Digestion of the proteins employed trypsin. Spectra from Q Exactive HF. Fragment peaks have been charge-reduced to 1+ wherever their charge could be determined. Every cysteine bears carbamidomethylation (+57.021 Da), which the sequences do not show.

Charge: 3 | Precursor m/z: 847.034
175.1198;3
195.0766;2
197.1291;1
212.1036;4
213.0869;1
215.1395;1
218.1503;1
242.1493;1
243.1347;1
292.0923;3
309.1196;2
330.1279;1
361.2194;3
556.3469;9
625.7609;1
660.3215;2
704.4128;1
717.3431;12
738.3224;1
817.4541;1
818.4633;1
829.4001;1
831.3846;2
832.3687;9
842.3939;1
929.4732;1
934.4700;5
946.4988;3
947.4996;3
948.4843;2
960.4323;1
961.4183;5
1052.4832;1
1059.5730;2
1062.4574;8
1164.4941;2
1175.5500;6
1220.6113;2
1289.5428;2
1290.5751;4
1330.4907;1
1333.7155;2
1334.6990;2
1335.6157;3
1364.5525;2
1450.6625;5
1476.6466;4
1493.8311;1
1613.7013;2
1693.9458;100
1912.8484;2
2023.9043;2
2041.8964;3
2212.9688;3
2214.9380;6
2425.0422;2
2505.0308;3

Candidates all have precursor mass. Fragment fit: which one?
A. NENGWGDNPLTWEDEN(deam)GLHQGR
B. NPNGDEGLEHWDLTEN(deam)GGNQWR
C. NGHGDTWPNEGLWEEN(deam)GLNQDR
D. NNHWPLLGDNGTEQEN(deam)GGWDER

B fits best. b and y ion matches: 2 for A, 16 for B, 2 for C and 3 for D.

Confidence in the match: 0.98
Peak annotations: [(717.34, "y6"), (832.37, "y7"), (1062.46, "y9"), (1175.55, "y10"), (961.42, "y8"), (1290.58, "y11"), (212.10, "b2"), (1476.65, "y12"), (2041.90, "y17"), (175.12, "y1"), (195.08, "b2-NH3"), (2425.04, "y21"), (1912.85, "y16"), (2023.90, "y17-H2O"), (1164.49, "y20++"), (309.12, "b3-NH3"), (660.32, "y5"), (1613.70, "y13"), (1364.55, "b12")]